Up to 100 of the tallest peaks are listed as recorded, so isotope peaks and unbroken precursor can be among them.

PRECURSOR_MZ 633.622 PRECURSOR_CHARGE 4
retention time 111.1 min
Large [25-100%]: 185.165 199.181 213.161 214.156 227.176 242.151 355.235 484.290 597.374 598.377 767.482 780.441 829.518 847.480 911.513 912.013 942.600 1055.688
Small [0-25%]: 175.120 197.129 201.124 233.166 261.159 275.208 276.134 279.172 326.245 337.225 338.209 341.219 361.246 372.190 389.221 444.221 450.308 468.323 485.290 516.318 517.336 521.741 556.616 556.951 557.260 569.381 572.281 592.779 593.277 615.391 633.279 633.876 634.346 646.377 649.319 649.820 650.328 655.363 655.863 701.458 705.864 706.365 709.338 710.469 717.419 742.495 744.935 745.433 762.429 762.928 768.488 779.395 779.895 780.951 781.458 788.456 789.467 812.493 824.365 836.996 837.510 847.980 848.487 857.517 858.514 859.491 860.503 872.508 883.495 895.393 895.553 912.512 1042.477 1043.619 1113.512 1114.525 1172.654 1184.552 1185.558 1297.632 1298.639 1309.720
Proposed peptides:
#1 DRVLLIGAGITLHEALAAAEELKK: 0.99
Theoretical neutral mass: 2530.4483 Da; Share of listed intensity explained: 40%; Cleavages seen: 17 of 23; Order not shown by the fragments: D1-L4, T11-L12, E21-L22
Marked peaks:
| m/z | ion |
|---|---|
| 242.15 | int IGA |
| 275.21 | y2 |
| 326.25 | int VLL |
| 355.24 | int LIGA |
| 484.29 | b4 |
| 485.29 | b4 M+1 |
| 517.34 | y4 |
| 569.38 | a5 |
| 597.37 | b5 |
| 598.38 | b5 M+1 |
| 646.38 | y5 |
| 655.36 | y12²⁺ |
| 655.86 | y12²⁺ M+1 |
| 710.47 | b6 |
| 717.42 | y6 |
| 744.94 | b14²⁺ |
| 745.43 | b14²⁺ M+1 |
| 762.43 | y14²⁺ |
| 762.93 | y14²⁺ M+1 |
| 767.48 | b7 |
| 768.49 | b7 M+1 |
| 780.44 | b15²⁺ |
| 788.46 | y7 |
| 837.00 | b16²⁺ |
| 847.48 | y16²⁺ |
| 847.98 | y16²⁺ M+1 |
| 848.49 | y16²⁺ M+2 |
| 859.49 | y8 |
| 872.51 | b17²⁺ |
| 895.55 | b9 |
| 911.51 | y18²⁺ |
| 912.01 | y18²⁺ M+1 |
| 912.51 | y18²⁺ M+2 |
| 1043.62 | y10 |
| 1172.65 | y11 |
| 1309.72 | y12 |
Another precursor seems to contribute: VLQFLLAAFADHQGPDR [z=3] - y1 175.12, b2 213.16, b3 341.22, y4 444.22, y5 572.28, y6 709.34, y7 824.37, y9 1042.48, y10 1113.51, y11 1184.55, y12 1297.63

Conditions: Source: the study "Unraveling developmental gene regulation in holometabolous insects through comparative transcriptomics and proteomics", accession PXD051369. The material is from Bombyx mori. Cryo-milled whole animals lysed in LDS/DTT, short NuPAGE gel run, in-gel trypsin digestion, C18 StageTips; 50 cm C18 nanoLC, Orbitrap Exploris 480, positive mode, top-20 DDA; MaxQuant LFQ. The sample: material: whole animal; time: pupa, day 3 post-pupation; stage: pupa. The protein sample was treated with trypsin for digestion. Data were collected with HCD fragmentation on Orbitrap Exploris 480.